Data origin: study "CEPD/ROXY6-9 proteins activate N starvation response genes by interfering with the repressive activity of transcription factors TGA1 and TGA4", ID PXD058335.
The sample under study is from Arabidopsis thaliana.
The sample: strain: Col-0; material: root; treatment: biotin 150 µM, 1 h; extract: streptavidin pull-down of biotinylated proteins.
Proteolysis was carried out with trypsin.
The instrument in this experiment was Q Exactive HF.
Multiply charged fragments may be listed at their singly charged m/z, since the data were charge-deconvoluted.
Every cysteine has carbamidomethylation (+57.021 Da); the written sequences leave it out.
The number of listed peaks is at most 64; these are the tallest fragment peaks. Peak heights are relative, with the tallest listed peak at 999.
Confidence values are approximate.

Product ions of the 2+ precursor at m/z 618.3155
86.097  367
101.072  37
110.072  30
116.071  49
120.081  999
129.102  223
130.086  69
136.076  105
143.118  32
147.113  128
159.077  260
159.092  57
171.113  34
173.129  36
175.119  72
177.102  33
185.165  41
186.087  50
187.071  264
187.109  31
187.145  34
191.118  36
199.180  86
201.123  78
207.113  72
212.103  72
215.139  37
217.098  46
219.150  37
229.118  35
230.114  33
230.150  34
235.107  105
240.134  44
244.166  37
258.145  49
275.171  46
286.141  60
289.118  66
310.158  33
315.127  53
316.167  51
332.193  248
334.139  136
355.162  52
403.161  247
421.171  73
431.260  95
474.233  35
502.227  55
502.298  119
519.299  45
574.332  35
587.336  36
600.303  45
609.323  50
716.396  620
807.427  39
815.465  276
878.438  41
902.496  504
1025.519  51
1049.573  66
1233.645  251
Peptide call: DAFSVVDAVGQK (0.99)
Molecular formula: C54H86N14O19
Cleavages seen: 9 of 11
Precursor neutral mass: 1234.616 Da
Order taken from the database: D1-A2, V6-D7
Labelled peaks: 147.113 = y1, 275.171 = y2, 332.193 = y3, 431.260 = y4, 502.298 = y5, 716.396 = y7, 815.465 = y8, 902.496 = y9, 1049.573 = y10, 187.071 = b2, 334.139 = b3, 421.171 = b4, 129.102 = y1-H2O, 130.086 = y1-NH3, 258.145 = y2-NH3, 600.303 = y6-NH3, 403.161 = b4-H2O, 502.227 = b5-H2O, 159.077 = a2, 143.118 = internal-AV-CO, 171.113 = internal-AV, 186.087 = internal-GQ, 187.109 = internal-SV, 207.113 = internal-FS-CO, 217.098 = internal-FS-H2O, 235.107 = internal-FS, 286.141 = internal-VDA, 101.072 = immonium Q, 120.081 = immonium F